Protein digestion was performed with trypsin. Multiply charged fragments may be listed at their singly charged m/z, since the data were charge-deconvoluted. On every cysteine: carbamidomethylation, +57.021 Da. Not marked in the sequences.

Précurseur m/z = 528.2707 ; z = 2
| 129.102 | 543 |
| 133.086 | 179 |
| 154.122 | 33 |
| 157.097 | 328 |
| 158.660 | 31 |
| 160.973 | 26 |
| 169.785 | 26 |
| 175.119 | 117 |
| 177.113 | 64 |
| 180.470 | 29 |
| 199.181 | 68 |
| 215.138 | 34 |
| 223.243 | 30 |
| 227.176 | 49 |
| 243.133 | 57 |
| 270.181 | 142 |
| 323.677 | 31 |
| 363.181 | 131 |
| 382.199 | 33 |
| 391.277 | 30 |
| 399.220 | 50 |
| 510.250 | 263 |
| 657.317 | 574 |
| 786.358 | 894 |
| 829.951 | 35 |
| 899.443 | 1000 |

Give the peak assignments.
m/z 175.119: y1
m/z 363.181: y3
m/z 510.250: y4
m/z 657.317: y5
m/z 786.358: y6
m/z 899.443: y7
m/z 157.097: b1
m/z 270.181: b2
m/z 399.220: b3
m/z 129.102: a1
m/z 215.138: int. LE-CO
m/z 243.133: int. LE

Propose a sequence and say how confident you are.
(+43.01)-ILEFFGMR (0.85)

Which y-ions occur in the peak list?
y1, y3, y4, y5, y6 and y7.

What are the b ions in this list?
b1, b2 and b3.

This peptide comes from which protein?
Protein disulfide-isomerase (LOC113501048, A0A7E5WAY7, Trichoplusia ni), residues 299 to 306.

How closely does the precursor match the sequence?
Calculated m/z: 528.2708; error: -0.1 ppm.